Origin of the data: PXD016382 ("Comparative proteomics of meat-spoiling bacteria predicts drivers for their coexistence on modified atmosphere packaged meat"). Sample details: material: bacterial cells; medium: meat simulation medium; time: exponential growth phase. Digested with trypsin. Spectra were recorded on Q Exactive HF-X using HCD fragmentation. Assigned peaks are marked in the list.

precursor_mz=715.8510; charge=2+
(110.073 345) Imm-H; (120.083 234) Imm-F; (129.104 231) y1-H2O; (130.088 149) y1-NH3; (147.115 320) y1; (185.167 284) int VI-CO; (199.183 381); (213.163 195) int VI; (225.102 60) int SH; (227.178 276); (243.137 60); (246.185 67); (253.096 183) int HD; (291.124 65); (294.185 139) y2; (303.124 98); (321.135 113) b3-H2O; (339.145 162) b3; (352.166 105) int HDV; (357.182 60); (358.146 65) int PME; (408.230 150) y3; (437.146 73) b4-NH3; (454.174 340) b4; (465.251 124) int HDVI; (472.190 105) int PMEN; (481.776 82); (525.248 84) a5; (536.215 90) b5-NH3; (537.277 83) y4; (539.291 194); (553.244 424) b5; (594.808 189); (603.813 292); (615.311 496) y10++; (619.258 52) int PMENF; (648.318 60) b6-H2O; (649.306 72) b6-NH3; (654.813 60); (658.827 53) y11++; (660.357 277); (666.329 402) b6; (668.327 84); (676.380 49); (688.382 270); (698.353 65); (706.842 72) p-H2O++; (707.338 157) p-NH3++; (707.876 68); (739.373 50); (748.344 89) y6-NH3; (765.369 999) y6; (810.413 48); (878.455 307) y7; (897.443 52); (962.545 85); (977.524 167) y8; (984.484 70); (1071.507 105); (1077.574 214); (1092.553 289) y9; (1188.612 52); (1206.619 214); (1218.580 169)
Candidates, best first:
1. NSHDVIPMENFK (prob. 99%)
Calculated monoisotopic mass: 1429.6660 Da | Precursor mass error: +15.0 ppm | Explained intensity: 66% | Bond coverage: 10 of 11 | Residues whose order the peaks leave open: P7-M8